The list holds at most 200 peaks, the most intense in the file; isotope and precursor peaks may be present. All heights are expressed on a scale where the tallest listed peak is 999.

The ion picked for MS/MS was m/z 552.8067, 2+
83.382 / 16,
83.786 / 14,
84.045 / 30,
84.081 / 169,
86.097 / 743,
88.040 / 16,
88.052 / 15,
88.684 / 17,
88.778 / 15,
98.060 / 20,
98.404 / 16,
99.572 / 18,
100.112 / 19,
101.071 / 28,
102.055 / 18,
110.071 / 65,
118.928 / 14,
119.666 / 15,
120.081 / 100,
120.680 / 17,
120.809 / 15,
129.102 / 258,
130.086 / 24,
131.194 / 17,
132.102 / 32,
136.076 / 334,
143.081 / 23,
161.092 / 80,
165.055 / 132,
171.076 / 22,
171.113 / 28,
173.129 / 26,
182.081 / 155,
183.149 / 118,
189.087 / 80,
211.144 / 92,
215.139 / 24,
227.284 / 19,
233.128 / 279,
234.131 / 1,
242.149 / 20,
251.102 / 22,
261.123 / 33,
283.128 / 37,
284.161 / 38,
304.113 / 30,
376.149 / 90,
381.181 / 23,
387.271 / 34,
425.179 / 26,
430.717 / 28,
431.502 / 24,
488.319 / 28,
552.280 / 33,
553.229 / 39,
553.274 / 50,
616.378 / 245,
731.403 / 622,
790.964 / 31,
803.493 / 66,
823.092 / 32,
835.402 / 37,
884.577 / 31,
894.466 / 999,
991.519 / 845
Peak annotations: 132.102 is y1, 387.271 is y3, 488.319 is y4, 616.378 is y5, 731.403 is y6, 894.466 is y7, 991.519 is y8, 211.144 is b2, 183.149 is a2, 233.128 is int. PY-CO, 261.123 is int. PY, 376.149 is int. PYD, 84.045 is immonium Q-NH3, 86.097 is immonium L/I, 88.040 is immonium D, 101.071 is immonium Q, 136.076 is immonium Y, 234.131 is int. PY-CO+i
Top hit: LPYDQTRVI, very high, 99%
Formula: C50H81N13O15; Mass error: +1.2 ppm; Matched intensity: 69%; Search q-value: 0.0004; Protein's organism: Homo sapiens; Observed mass: 1103.599 Da

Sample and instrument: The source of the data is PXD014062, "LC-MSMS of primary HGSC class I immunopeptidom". Origin (species): Homo sapiens. Sample details: material: ovarian tumor tissue; clinical group: high-grade serous ovarian carcinoma; extract: MHC class I immunoprecipitated peptides (W6/32). Digestion protocol: none (no protease). Instrument | Q Exactive HF.